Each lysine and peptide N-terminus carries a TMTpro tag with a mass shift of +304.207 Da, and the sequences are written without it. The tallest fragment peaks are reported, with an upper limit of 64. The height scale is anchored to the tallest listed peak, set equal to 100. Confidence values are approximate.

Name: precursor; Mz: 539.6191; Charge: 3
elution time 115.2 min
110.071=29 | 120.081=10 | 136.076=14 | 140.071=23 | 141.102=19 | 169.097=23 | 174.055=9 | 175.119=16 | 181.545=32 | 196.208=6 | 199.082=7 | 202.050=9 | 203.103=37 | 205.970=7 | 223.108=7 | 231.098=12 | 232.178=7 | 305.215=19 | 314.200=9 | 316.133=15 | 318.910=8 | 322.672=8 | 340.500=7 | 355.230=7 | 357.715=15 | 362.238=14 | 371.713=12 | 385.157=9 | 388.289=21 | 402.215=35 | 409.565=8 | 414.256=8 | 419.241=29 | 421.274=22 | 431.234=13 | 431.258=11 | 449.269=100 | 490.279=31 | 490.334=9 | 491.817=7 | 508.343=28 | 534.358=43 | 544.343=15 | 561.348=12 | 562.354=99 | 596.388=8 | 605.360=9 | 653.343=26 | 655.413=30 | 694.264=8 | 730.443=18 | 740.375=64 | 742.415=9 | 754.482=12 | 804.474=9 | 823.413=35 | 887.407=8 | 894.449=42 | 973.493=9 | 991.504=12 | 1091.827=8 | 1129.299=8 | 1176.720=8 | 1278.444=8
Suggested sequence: GSIPAM[Oxidation]SYAPFR (almost certain)
PTMs: oxidation on M6
Formula: C67[13C]7H114N16[15N]2O20S
Explained intensity: 60%
Bond coverage: 9 of 11
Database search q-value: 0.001
Source protein: Ras/Rap GTPase-activating protein SynGAP (Syngap1, F6SEU4)
Position in protein: 11-22
Organism: Mus musculus
Measured neutral mass: 1615.835 Da
Residues the ladder does not order: P4-A5, P10-F11
Fragment annotation: 120.08 F immonium; 136.08 Y immonium; 141.10 int. PA-CO; 169.10 int. PA; 175.12 y1; 305.22 whole tag; 316.13 int. PAM[Oxidation]; 362.24 b1; 402.22 y3-NH3; 419.24 y3; 421.27 a2; 431.26 b2-H2O; 449.27 b2; 490.28 y4; 534.36 a3; 544.34 b3-H2O; 562.35 b3; 653.34 y5; 730.44 b5; 740.38 y6; 823.41 y7-CH4SO; 887.41 y7; 894.45 y8-CH4SO; 991.50 y9-CH4SO

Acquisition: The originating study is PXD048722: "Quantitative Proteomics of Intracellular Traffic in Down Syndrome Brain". Sample from Mus musculus. Recorded for this sample: strain: Ts65Dn x B6C3F1 offspring; material: cerebral cortex synaptic fraction; extract: Triton-insoluble synaptic fraction. Digestion was done with trypsin. What were the spectra measured on? Orbitrap Fusion.